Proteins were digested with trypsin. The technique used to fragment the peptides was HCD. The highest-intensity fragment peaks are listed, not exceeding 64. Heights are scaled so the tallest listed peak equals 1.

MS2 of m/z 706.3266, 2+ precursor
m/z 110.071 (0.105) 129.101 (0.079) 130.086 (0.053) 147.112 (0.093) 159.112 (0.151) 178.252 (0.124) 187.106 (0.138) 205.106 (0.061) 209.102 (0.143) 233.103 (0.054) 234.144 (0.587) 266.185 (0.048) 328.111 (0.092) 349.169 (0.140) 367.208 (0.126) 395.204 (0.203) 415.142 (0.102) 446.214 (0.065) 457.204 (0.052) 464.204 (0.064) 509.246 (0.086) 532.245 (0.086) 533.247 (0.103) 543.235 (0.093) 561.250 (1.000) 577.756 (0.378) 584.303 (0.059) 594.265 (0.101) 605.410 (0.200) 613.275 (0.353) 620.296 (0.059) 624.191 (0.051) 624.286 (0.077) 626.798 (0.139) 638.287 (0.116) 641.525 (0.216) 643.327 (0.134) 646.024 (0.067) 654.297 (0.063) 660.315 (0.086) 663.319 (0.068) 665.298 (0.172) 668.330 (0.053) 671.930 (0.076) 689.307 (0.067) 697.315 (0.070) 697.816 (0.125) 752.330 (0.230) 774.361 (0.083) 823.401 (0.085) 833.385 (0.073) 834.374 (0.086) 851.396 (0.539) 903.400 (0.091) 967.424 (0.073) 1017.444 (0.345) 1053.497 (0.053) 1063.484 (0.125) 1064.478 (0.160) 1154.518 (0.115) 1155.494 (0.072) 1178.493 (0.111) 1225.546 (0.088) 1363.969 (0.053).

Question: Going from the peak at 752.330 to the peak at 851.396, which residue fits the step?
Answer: The match is valine (V): gap 99.066, residue mass 99.068.

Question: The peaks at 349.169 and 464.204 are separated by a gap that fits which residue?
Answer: The step is 115.035; aspartate (D) has residue mass 115.027 and matches it.

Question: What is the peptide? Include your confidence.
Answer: SVAHNENVPDDSK, 99%

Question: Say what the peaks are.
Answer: 147.11 (y(1)); 234.14 (y(2)); 349.17 (y(3)); 464.20 (y(4)); 561.25 (y(5)); 660.32 (y(6)); 774.36 (y(7)); 903.40 (y(8)); 1017.44 (y(9)); 1154.52 (y(10)); 577.76 (y(10) 2+); 1225.55 (y(11)); 613.28 (y(11) 2+); 187.11 (b(2)); 395.20 (b(4)); 509.25 (b(5)); 638.29 (b(6)); 752.33 (b(7)); 851.40 (b(8)); 1063.48 (b(10)); 532.25 (b(10) 2+); 1178.49 (b(11)); 129.10 (y(1)-H2O); 130.09 (y(1)-NH3); 543.24 (y(5)-H2O); 654.30 (y(12)-NH3 2+); 833.39 (b(8)-H2O); 834.37 (b(8)-NH3); 159.11 (a(2)); 367.21 (a(4)); 823.40 (a(8)); 697.32 (prec-H2O 2+); 697.82 (prec-NH3 2+); 209.10 (int AH); 328.11 (int PDD); 415.14 (int PDDS); 457.20 (int NENV); 110.07 (imm(H))

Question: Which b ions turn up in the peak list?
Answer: b2, b4, b5, b6, b7, b8, b10 and b11.

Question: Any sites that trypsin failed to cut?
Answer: None.

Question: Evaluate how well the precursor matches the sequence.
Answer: The m/z calculates to 706.3260, so the error is +0.8 ppm.

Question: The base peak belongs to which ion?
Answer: m/z 561.250 represents y(5), namely the last 5 residues (PDDSK), charge 1+.